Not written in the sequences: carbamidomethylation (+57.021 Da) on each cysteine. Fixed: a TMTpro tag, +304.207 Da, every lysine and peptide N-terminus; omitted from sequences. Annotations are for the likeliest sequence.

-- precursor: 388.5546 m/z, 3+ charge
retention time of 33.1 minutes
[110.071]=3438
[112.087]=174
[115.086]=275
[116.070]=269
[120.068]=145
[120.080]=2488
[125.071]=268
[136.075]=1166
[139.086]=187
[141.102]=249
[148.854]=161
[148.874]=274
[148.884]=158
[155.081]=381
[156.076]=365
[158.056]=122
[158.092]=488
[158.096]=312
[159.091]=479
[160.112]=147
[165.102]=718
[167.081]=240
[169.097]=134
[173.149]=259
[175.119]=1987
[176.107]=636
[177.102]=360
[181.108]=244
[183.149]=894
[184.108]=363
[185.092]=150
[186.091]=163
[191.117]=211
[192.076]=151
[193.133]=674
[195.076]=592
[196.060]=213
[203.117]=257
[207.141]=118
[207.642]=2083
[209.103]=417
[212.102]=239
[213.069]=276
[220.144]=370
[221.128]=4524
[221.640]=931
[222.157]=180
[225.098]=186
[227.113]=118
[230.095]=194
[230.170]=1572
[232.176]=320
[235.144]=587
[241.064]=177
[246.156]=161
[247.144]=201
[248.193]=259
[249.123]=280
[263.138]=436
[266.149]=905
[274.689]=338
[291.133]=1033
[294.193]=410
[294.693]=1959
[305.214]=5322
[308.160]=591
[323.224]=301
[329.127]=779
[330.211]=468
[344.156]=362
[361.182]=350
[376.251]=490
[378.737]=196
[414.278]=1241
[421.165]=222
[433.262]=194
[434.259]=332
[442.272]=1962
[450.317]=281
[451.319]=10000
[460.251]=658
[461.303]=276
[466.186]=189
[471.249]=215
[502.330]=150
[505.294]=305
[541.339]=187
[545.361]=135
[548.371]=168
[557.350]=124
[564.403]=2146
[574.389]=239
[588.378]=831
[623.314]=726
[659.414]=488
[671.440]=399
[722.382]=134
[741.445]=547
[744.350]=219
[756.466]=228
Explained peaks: y1 at 175.119; y3 at 361.182; y4 at 460.251; y5 at 623.314; y6 at 722.382; b1 at 442.272; b1++ at 221.640; b2 at 541.339; y1-NH3 at 158.092; y3-NH3 at 344.156; a1 at 414.278; immonium H at 110.071; immonium R-NH3 at 112.087; immonium Y at 136.075; tag ion at 305.214
Candidates, best first:
1. HVYVADR, probability 95%
PTMs: only the fixed ones
Molecular formula: C46[13C]7H83N13[15N]2O14
Calculated mass: 1162.6419 Da
Share of listed intensity explained: 28%
Cleavages seen: 5 of 6
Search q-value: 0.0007

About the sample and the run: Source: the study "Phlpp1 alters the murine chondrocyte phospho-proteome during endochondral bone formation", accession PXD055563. Organism of origin: Mus musculus. Experimental condition: material: chondrocytes; extract: total protein (unenriched); fraction: 11. Digestion protease: trypsin. Instrument = Orbitrap Fusion Lumos.